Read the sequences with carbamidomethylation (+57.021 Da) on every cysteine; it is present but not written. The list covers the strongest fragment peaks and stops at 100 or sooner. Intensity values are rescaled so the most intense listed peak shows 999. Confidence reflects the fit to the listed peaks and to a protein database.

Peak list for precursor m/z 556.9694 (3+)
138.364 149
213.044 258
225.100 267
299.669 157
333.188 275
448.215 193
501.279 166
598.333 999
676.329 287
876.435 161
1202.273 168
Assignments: y6++ (299.669); y5 (501.279); y6 (598.333)
Peptide: KDVSLAASVEAPASAPR (0.60)

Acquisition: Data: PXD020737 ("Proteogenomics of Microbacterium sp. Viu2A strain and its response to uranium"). The sample analysed here came from Microbacterium sp. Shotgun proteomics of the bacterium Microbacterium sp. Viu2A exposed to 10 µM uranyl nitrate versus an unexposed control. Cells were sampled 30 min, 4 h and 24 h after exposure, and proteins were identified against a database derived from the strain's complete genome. Recorded for this sample: strain: Viu2A. The protein sample was treated with trypsin for digestion. Instrument = Q Exactive HF.